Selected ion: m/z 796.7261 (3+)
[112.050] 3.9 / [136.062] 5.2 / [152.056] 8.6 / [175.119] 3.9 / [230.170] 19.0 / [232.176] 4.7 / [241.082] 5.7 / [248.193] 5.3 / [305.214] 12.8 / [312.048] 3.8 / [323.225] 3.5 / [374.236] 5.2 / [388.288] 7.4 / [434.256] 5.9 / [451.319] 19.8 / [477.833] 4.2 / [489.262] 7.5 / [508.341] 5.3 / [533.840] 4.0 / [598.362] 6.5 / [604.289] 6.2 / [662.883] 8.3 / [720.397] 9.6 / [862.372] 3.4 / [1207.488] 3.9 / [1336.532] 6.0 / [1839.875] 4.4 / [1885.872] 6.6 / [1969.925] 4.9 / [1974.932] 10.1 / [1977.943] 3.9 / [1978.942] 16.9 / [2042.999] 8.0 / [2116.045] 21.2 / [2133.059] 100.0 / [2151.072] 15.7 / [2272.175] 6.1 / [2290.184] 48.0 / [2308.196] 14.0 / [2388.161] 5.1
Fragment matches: 305.214 [whole tag] | 451.319 [y1] | 477.833 [y3++] | 489.262 [b2-H3PO4] | 533.840 [y4-NH3++] | 598.362 [y5-NH3++] | 604.289 [b3-H3PO4] | 862.372 [b5-H3PO4] | 1207.488 [b8-H3PO4] | 1336.532 [b9-H3PO4] | 1839.875 [b11-H3PO4] | 2388.161 [parent]
Matches:
1. [TMTpro]-S[Phospho]DDEEESEEAK[TMTpro]K[TMTpro]: 0.90
Formula: C78[13C]21H162N17[15N]6O41P; Calculated mass: 2387.1563 Da; Bonds covered: 2 of 11; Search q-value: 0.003; Neutral mass: 2387.156 Da; Stretches of unproven order: S1-E9, A10-K11

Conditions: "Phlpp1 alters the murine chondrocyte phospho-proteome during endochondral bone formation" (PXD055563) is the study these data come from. Sample organism: Mus musculus. Sample details: material: chondrocytes; extract: phosphopeptide enriched (Fe-NTA); fraction: 08. Digestion protease: trypsin. Mass spectrometer: Orbitrap Fusion Lumos.